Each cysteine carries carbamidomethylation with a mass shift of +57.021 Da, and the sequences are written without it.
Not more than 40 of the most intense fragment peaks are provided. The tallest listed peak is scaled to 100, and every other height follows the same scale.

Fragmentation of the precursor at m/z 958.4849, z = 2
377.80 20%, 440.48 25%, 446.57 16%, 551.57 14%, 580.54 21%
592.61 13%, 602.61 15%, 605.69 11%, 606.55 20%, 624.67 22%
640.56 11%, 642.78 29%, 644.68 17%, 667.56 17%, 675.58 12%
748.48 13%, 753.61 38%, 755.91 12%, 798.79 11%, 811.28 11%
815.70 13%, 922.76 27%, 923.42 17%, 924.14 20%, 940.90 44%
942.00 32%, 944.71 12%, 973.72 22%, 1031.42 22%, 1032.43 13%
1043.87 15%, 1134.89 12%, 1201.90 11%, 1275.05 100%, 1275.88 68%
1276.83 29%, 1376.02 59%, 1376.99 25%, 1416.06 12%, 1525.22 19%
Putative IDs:
1. VVGATITPFGGYGGYTEAR - possible, 60%
Neutral mass: 1914.955 Da
Identified fragments:
1275.05,y12+
1275.88,y12+ isotope
1376.02,y13+
753.61,y7+
642.78,b7+
1376.99,y13+ isotope
973.72,y9+
624.67,b7-H2O+

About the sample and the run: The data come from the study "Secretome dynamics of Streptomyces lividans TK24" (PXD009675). Sample from Streptomyces lividans TK24. The sample: strain: TK24; material: culture supernatant (secretome); medium: minimal medium; time: late-log exponential phase; method: in-solution digestion. Digested with trypsin. Fragment ions were generated by CID. Fragments were measured at unit resolution, so match them within 0.5 m/z.